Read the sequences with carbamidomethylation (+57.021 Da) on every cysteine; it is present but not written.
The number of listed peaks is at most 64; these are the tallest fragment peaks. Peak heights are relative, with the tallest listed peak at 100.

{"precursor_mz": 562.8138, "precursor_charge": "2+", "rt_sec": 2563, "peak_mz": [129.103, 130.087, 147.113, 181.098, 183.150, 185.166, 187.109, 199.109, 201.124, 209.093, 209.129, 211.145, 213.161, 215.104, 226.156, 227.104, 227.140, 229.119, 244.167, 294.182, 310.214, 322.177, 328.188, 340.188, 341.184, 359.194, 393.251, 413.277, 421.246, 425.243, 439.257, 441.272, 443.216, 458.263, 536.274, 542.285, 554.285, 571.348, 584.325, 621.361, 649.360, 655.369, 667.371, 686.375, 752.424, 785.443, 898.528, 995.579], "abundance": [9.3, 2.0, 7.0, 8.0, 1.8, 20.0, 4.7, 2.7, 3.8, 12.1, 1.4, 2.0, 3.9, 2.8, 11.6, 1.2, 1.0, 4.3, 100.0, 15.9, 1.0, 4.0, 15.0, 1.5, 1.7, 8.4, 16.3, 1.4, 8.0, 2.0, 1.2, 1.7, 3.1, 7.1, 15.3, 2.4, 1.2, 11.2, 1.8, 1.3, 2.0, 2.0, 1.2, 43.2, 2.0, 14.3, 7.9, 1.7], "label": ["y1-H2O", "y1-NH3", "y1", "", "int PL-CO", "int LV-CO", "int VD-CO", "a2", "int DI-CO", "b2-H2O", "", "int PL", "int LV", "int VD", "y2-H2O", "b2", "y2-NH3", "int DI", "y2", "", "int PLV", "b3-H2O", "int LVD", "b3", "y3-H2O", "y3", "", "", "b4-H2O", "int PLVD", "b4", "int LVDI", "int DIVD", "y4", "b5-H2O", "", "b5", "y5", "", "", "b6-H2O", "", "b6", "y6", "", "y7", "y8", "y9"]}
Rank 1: EPLVDIVDPK, 0.99
PTMs: none
Elemental formula: C51H85N11O17
Calculated mass: 1123.6125 Da
Matched intensity: 87%
Bonds covered: 9 of 9
From protein: Protein arginine N-methyltransferase 8 (PRMT8, Q9NR22)
Location: 257-266
Species: Homo sapiens
Order not shown by the fragments: none

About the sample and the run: Taxon: Homo sapiens. Enzyme: trypsin. Note that fragmentation was by HCD.